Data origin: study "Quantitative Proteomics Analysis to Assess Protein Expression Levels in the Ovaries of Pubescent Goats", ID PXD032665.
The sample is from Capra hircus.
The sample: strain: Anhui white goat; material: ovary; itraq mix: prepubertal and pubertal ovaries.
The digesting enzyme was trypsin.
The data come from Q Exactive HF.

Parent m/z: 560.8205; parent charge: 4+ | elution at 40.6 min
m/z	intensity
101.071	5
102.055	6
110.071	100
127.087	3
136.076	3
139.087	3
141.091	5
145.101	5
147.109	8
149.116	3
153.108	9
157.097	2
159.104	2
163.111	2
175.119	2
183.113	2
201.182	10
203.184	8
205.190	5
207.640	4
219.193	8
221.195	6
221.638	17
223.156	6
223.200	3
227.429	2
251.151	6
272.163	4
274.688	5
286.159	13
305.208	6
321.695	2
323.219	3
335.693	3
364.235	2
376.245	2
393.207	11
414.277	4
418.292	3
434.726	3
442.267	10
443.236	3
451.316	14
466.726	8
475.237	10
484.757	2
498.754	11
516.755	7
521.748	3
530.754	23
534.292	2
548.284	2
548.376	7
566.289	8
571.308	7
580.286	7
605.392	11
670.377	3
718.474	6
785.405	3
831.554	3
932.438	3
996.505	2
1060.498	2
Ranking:
* (+304.21)-HEVDM(+15.99)QVLHLLGPK(+304.21) [0.99]
Mods: an iTRAQ 8-plex tag on the N-terminus, oxidation on M5 and an iTRAQ 8-plex tag on K14 | Calculated monoisotopic mass: 2239.2608 Da | Intensity explained: 64% | Source protein: Glutamine--tRNA ligase (QARS1, A0A452FR55) | Residues: 167-180 | Protein's organism: Capra hircus | Order not shown by the fragments: L8-H9
Peak identities:
101.071	5	imm. Q
102.055	6	imm. E
110.071	100	imm. H
127.087	3	?
136.076	3	?
139.087	3	?
141.091	5	?
145.101	5	?
147.109	8	?
149.116	3	?
153.108	9	?
157.097	2	?
159.104	2	?
163.111	2	?
175.119	2	?
183.113	2	?
201.182	10	?
203.184	8	?
205.190	5	?
207.640	4	?
219.193	8	?
221.195	6	?
221.638	17	b1^2+
223.156	6	internal LH-28
223.200	3	?
227.429	2	?
251.151	6	internal LH
272.163	4	?
274.688	5	y2^2+
286.159	13	b2^2+
305.208	6	?
321.695	2	?
323.219	3	?
335.693	3	b3^2+
364.235	2	internal LHL
376.245	2	?
393.207	11	b4^2+
414.277	4	a1
418.292	3	?
434.726	3	?
442.267	10	b1
443.236	3	?
451.316	14	y1
466.726	8	b5^2+
475.237	10	?
484.757	2	?
498.754	11	?
516.755	7	?
521.748	3	b6-18^2+
530.754	23	b6^2+
534.292	2	?
548.284	2	?
548.376	7	y2
566.289	8	?
571.308	7	b2
580.286	7	b7^2+
605.392	11	y3
670.377	3	b3
718.474	6	y4
785.405	3	b4
831.554	3	y5
932.438	3	b5
996.505	2	b6-64
1060.498	2	b6